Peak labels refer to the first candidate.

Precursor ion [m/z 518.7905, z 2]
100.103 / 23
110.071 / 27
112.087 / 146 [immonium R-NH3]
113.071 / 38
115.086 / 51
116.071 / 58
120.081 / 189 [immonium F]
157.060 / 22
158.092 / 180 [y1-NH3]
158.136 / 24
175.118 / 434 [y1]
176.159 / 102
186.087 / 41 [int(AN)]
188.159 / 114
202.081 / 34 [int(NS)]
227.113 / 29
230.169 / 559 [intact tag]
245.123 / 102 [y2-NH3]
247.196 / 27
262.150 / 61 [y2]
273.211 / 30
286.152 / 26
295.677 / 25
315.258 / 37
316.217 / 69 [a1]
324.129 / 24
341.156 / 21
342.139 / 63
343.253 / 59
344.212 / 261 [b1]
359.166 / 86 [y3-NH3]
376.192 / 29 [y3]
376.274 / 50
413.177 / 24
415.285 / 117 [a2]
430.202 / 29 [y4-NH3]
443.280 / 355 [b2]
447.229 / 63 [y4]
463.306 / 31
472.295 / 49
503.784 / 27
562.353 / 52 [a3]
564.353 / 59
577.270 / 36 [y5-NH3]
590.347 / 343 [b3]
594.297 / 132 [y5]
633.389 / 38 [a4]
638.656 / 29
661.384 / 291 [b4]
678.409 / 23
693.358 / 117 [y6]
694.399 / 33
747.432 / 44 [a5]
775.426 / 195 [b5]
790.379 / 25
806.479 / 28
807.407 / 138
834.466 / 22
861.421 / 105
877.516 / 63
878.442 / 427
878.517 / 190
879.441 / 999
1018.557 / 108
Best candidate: [TMT6plex]-NVFANSR
Estimated confidence: high
Alternatives: none
PTMs: a TMT 6/10/11-plex tag on the N-terminus
Molecular formula: C42[13C]4H74N13[15N]O13
Calculated mass: 1035.5664 Da
Backbone bonds with an ion: 6 of 6
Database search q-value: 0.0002
Protein: VWFA domain-containing protein (NEMVEDRAFT_v1g94320, A7RUS4)
Residues: 104-110
Protein's organism: Nematostella vectensis
Neutral mass: 1035.566 Da
Order not shown by the fragments: none

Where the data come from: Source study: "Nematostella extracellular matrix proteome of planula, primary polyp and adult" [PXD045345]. The sample was prepared from Nematostella vectensis. Proteolysis: trypsin. The instrument was Q Exactive.